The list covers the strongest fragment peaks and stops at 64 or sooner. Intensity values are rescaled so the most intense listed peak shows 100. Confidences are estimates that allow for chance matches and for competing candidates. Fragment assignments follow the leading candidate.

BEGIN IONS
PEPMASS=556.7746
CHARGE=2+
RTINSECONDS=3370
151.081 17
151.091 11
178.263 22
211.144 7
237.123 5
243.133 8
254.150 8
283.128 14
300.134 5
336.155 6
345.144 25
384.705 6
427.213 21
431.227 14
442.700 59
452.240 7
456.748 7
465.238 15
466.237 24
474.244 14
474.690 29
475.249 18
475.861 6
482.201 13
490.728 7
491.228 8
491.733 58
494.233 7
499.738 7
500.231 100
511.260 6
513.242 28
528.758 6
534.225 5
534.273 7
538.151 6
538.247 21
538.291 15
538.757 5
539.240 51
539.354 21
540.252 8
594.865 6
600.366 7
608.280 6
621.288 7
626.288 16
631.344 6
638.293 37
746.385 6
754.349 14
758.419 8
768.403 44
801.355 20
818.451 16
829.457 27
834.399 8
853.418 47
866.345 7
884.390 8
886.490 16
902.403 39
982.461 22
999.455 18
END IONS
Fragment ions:
345.144 → y2 +YY
482.201 → y3 +H
638.293 → y5 +GV
801.355 → y6 +Y
902.403 → y7 +T
999.455 → y8 +P
500.231 → y8++
211.144 → b2 +LP
631.344 → b6
768.403 → b7 +H
384.705 → b7++
466.237 → b8++ +Y
884.390 → y7-H2O
442.700 → y7-H2O++
491.228 → y8-H2O++
Peptide: LPTYGVHYY
Certainty: 99%
PTMs: none; Elemental formula: C55H73N11O14; Precursor error: +0.7 ppm; Share of listed intensity explained: 37%; Cleavages seen: 7 of 8; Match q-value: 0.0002; Measured neutral mass: 1111.535 Da; Residues the ladder does not order: G5-V6

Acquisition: The material is from Homo sapiens. Recorded for this sample: material: brain tumor tissue; clinical group: medulloblastoma; extract: HLA class I immunoprecipitation (W6/32). Digestion protocol: none (no protease). Acquisition details: instrument Orbitrap Fusion Lumos, fragmentation CID.